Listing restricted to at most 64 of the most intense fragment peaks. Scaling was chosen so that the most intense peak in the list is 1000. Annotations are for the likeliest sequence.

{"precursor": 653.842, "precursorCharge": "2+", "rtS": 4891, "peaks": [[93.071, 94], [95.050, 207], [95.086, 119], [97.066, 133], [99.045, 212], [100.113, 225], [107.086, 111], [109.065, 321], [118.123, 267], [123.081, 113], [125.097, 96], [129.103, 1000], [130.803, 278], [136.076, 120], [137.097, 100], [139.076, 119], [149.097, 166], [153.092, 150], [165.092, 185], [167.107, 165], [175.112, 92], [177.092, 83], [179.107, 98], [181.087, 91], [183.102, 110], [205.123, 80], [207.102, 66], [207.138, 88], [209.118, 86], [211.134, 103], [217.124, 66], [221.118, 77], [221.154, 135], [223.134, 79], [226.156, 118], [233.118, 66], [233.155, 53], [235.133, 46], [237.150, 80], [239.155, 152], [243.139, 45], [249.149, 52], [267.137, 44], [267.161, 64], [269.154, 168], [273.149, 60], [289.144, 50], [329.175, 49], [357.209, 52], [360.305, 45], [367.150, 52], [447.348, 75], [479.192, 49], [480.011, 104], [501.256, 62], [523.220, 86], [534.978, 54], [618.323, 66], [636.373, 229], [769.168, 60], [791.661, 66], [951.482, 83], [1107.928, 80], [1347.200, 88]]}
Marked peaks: no assignments
Suggested sequence: unknown

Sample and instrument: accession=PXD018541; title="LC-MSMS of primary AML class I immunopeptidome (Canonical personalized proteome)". The sample derives from Homo sapiens. The peptides went into the measurement without being digested by a protease. The mass spectrometer was Q Exactive HF.